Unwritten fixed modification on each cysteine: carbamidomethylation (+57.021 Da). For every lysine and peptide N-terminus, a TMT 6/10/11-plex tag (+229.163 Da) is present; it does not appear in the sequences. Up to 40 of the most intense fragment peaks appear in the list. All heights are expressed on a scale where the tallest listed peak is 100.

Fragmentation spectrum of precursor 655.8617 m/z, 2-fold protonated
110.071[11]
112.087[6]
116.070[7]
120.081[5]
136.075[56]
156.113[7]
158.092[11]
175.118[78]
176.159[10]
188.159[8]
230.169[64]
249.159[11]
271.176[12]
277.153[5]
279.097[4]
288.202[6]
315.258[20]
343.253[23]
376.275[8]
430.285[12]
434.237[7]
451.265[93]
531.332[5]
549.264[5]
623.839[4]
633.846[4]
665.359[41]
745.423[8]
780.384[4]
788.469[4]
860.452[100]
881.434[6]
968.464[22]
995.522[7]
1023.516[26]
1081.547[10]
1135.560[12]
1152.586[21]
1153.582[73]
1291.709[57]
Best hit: LSTDVDYIR
Match probability: 0.99
PTMs: only the fixed ones; Elemental formula: C55[13C]4H96N13[15N]O19; Error: +0.6 ppm; Bond coverage: 8 of 8; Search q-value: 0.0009; Protein match: Protein farnesyltransferase/geranylgeranyltransferase type-1 subunit alpha (NEMVEDRAFT_v1g158576, A7RH36); Residues the ladder does not order: none
Ions assigned:
110.071[11] = unassigned
112.087[6] = immonium R-NH3
116.070[7] = unassigned
120.081[5] = unassigned
136.075[56] = immonium Y
156.113[7] = unassigned
158.092[11] = y1-NH3
175.118[78] = y1
176.159[10] = unassigned
188.159[8] = unassigned
230.169[64] = intact tag
249.159[11] = int(YI-CO)
271.176[12] = y2-NH3
277.153[5] = int(YI)
279.097[4] = int(DY)
288.202[6] = y2
315.258[20] = a1
343.253[23] = b1
376.275[8] = unassigned
430.285[12] = b2
434.237[7] = y3-NH3
451.265[93] = y3
531.332[5] = b3
549.264[5] = y4-NH3
623.839[4] = unassigned
633.846[4] = unassigned
665.359[41] = y5
745.423[8] = b5
780.384[4] = y6
788.469[4] = unassigned
860.452[100] = b6
881.434[6] = y7
968.464[22] = y8
995.522[7] = a7
1023.516[26] = b7
1081.547[10] = unassigned
1135.560[12] = unassigned
1152.586[21] = unassigned
1153.582[73] = unassigned
1291.709[57] = unassigned

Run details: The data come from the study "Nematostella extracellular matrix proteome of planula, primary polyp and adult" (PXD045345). Species sampled: Nematostella vectensis. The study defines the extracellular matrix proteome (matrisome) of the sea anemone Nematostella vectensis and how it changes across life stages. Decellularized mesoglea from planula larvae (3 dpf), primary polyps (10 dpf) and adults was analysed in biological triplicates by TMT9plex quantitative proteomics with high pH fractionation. Sample conditions: material: decellularized mesoglea (extracellular matrix). Protein digestion was performed with trypsin. The spectra were recorded on Q Exactive.